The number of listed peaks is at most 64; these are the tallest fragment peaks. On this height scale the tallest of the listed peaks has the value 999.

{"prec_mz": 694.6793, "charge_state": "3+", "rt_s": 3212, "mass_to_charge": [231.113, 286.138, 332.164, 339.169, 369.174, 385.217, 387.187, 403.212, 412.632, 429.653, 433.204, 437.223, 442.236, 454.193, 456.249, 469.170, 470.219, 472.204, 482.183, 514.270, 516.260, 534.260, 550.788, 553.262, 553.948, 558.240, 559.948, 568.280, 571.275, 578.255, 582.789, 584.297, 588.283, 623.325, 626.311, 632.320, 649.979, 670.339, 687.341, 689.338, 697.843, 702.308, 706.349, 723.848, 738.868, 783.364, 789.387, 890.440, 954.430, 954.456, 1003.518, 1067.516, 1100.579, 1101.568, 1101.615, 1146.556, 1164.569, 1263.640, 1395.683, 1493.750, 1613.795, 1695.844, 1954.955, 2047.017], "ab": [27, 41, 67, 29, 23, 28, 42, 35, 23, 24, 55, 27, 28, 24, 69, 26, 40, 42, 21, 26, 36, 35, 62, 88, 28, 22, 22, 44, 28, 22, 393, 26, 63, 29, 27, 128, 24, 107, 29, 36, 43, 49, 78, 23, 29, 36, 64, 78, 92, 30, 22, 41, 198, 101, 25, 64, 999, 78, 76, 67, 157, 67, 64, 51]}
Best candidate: VDATTTVMVPLM(+15.99)THTGTYK
ID confidence: 99%
Molecular formula: C90H148N22O30S2; Theoretical neutral mass: 2081.0173 Da; Explained intensity: 61%; Bonds covered: 9 of 18; Precursor neutral mass: 2081.016 Da; Residues whose order the peaks leave open: V1-A3, M12-T13, H14-K19
Peak assignments:
| m/z | ion |
|---|---|
| 706.349 | y(6) |
| 954.430 | y(8) |
| 1067.516 | y(9) |
| 534.260 | y(9)++ |
| 1164.569 | y(10) |
| 582.789 | y(10)++ |
| 1263.640 | y(11) |
| 632.320 | y(11)++ |
| 697.843 | y(12)++ |
| 1493.750 | y(13) |
| 1695.844 | y(15) |
| 286.138 | b(3) |
| 387.187 | b(4) |
| 789.387 | y(7)-H2O |
| 1003.518 | y(9)-CH4SO |
| 1146.556 | y(10)-H2O |
| 550.788 | y(10)-CH4SO++ |
| 623.325 | y(11)-H2O++ |
| 738.868 | y(13)-NH3++ |
| 890.440 | y(16)-NH3++ |
| 369.174 | b(4)-H2O |
| 470.219 | b(5)-H2O |
| 571.275 | b(6)-H2O |
| 670.339 | b(7)-H2O |
| 332.164 | internal-TVM |

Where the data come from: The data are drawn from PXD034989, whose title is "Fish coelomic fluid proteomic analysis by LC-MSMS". Digestion of the proteins employed trypsin. The instrument in this experiment was timsTOF Pro.